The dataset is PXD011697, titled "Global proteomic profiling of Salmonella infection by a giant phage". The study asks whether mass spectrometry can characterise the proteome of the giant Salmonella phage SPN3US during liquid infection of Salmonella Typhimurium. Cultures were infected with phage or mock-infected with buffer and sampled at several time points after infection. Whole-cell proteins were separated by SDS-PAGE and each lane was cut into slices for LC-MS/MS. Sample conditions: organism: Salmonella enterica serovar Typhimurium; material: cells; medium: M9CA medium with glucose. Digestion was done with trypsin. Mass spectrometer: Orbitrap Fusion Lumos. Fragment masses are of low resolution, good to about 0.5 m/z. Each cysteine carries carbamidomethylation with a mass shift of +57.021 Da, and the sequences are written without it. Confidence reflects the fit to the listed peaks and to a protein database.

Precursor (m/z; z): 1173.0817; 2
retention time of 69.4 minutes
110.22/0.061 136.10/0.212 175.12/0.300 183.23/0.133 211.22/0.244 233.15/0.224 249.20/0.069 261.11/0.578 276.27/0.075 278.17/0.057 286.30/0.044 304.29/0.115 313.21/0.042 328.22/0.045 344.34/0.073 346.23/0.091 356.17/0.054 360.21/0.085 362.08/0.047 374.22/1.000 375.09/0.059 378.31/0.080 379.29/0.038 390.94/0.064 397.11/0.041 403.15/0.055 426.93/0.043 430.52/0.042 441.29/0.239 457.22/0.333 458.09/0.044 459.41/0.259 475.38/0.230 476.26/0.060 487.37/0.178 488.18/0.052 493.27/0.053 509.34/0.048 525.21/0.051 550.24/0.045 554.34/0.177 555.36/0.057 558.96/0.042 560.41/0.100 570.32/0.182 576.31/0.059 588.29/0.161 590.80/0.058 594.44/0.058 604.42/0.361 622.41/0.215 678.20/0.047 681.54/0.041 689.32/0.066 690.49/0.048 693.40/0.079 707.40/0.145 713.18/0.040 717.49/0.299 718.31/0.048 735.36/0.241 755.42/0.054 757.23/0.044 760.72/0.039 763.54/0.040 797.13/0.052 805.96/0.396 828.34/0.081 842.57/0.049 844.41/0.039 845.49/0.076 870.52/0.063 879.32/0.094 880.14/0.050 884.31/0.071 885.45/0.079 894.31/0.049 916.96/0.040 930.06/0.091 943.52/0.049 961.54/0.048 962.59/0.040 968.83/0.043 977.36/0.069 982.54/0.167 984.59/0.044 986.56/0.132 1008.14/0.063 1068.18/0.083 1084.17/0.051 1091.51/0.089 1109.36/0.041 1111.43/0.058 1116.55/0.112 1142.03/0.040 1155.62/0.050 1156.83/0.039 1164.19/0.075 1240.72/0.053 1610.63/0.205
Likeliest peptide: LPYITFPEGSEEHKYLHER
Estimated confidence: 0.99
Elemental formula: C108H157N27O32; Calculated mass: 2344.1488 Da; Explained intensity: 55%; Backbone bonds with an ion: 15 of 18; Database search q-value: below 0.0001; Order not fixed by the main ion series: P7-E8, G9-S10, K14-Y15
Annotated peaks: 175.12: y1, 304.29: y2, 441.29: y3, 554.34: y4, 845.49: y6, 982.54: y7, 1111.43: y8, 1240.72: y9, 805.96: y13++, 879.32: y14++, 930.06: y15++, 986.56: y16++, 1068.18: y17++, 1116.55: y18++, 211.22: b2, 374.22: b3, 487.37: b4, 588.29: b5, 735.36: b6, 961.54: b8, 286.30: y2-H2O, 828.34: y6-NH3, 356.17: b3-H2O, 570.32: b5-H2O, 943.52: b8-H2O, 183.23: a2, 346.23: a3, 459.41: a4, 560.41: a5, 707.40: a6, 717.49: y5 or b6-H2O, 1610.63: y13 or b14-H2O, 1164.19: precursor-H2O++, 110.22: imm H, 136.10: imm Y, 375.09: b3 isotope, 488.18: b4 isotope, 555.36: y4 isotope